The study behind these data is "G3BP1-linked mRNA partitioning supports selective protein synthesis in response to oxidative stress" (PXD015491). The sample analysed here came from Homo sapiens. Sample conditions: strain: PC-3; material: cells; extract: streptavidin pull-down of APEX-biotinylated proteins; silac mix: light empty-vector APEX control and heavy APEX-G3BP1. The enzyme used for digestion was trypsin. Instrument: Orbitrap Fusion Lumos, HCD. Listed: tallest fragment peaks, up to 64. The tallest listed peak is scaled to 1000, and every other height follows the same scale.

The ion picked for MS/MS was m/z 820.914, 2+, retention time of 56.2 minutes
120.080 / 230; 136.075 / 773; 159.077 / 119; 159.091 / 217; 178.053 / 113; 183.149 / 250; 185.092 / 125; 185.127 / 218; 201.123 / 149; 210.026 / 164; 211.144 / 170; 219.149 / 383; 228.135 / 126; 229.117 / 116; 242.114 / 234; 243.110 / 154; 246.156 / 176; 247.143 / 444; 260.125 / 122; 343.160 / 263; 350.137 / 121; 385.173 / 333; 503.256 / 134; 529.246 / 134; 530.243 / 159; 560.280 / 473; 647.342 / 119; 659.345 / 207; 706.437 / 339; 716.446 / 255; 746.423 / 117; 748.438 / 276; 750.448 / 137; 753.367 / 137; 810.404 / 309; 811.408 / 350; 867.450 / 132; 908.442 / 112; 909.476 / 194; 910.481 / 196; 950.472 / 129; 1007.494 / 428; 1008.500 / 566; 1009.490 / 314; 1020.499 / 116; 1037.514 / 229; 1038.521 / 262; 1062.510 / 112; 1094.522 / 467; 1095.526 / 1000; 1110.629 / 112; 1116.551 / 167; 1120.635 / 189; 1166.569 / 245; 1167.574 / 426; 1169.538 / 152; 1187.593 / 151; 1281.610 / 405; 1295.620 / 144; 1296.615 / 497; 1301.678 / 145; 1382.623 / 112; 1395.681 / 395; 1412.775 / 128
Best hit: VFVEEQVYSEFVR(+10.01)
Match probability: 99%
Alternative assignments: none found
Explained intensity: 25%
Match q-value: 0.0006
Residues the ladder does not order: V1-F2, S9-V12
Ions assigned:
- 120.080: immonium F
- 136.075: immonium Y
- 185.127: y1
- 219.149: a2
- 247.143: b2
- 647.342: y5
- 810.404: y6
- 909.476: y7
- 910.481: y7 13C
- 1020.499: y8-NH3
- 1037.514: y8
- 1038.521: y8 13C
- 1166.569: y9
- 1295.620: y10